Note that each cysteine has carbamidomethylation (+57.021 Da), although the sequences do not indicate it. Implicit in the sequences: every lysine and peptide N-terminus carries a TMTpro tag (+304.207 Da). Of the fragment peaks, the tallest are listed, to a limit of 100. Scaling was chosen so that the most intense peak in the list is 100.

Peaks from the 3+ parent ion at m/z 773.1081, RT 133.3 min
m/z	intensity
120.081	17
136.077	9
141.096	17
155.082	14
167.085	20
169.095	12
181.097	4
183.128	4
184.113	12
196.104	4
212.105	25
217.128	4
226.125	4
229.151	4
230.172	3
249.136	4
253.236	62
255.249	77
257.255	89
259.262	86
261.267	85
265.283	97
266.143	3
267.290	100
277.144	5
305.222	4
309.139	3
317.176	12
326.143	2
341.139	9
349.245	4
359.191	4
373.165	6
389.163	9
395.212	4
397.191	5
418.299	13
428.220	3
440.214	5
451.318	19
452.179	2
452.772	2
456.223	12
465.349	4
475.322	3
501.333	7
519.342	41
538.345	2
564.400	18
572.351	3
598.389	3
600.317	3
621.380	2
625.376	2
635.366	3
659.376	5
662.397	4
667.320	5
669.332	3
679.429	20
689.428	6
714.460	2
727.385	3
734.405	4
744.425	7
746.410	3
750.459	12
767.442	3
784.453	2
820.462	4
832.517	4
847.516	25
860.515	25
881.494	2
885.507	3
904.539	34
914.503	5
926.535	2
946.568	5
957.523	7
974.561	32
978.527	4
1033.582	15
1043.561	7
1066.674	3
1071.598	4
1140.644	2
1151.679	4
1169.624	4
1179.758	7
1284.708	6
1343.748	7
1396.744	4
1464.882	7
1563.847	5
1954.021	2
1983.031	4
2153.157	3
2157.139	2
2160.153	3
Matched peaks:
imm. F: 120.08
internal-NPN: 326.14
b1: 418.30
internal-PNVE: 440.21
y1: 451.32
y6++: 452.77
internal-PPFN: 456.22
b2-H2O: 501.33
b2: 519.34
y2: 564.40
b3-H2O: 598.39
y3-NH3: 662.40
internal-PPFNPN: 667.32
internal-PFNPNV: 669.33
y3: 679.43
y4: 750.46
a5: 832.52
y5: 847.52
b5: 860.52
y6: 904.54
a6: 946.57
b6-NH3: 957.52
b6: 974.56
y7: 1033.58
b7: 1071.60
b9: 1284.71
y10: 1343.75
b10-NH3: 1396.74
Putative peptide: LTPPFNPNVEGPADLK
Confidence in the match: confident
Precursor mass error: +2.2 ppm; Explained intensity: 27%; Bond coverage: 12 of 15; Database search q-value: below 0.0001; Protein match: non-specific serine/threonine protein kinase (Sgk2, A0A9J7G8N4); Position in protein: 305-320

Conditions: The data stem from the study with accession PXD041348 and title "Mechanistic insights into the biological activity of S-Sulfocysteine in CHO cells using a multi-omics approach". The sample comes from Cricetulus griseus. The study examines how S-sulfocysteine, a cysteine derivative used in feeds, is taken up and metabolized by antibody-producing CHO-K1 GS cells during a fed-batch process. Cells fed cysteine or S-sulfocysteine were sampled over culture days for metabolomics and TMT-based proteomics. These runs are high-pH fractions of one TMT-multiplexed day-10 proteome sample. Recorded for this sample: run type: fraction series; strain: CHO-K1 GS; material: cells; extract: tryptic peptides, high pH reversed-phase fraction; fraction: fraction 3. Digestion of the proteins employed trypsin. The measurements were made on timsTOF Pro.